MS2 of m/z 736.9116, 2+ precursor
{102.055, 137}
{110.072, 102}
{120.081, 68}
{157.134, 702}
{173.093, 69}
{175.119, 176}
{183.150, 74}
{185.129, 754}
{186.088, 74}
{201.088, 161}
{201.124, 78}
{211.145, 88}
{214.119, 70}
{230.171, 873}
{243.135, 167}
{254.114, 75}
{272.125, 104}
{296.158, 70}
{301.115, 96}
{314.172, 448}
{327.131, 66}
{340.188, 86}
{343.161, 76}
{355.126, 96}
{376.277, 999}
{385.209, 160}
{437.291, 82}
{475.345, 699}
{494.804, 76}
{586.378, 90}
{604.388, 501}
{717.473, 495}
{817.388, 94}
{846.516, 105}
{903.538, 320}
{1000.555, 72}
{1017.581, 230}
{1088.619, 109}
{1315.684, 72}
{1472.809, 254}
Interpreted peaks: 102.055: immonium E | 157.134: a2 | 173.093: int EA-28 | 185.129: b2 | 186.088: int AN | 201.088: int EA | 230.171: cleaved tag | 243.135: int LE | 254.114: int EAA-18 | 272.125: int EAA | 296.158: b3-18 | 301.115: int NGE | 314.172: b3 | 376.277: y1 | 385.209: b4 | 475.345: y2 | 586.378: y3-18 | 604.388: y3 | 717.473: y4 | 846.516: y5 | 903.538: y6 | 1000.555: y7-17 | 1017.581: y7 | 1088.619: y8
Putative peptide: ALEAANGELEVK(+229.16), 99%
Chemical formula: C61[13C]4H110N15[15N]O22 | Monoisotopic mass: 1471.8085 Da | Precursor mass error: +0.1 ppm | Share of listed intensity explained: 83% | Bond coverage: 10 of 11 | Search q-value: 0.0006 | From protein: Keratin, type I cytoskeletal 19 (KRT19, P08727) | Organism: Homo sapiens | Measured neutral mass: 1471.809 Da | Residues the ladder does not order: A1-L2

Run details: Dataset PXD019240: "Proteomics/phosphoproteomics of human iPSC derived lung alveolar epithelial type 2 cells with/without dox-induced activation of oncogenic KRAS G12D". Sample species: Homo sapiens. Conditions of this sample: strain: iPSC line with NKX2-1 GFP and SFTPC tdTomato reporters; material: iPSC-derived alveolar epithelial type 2 cells; genotype: doxycycline-inducible KRAS G12D in AAVS1; extract: whole proteome; tmt mix: doxycycline vs vehicle. Digest: trypsin. Mass spectrometer used: Q Exactive HF-X. Processing: isotope clusters collapsed and converted to charge 1; other peaks left as measured.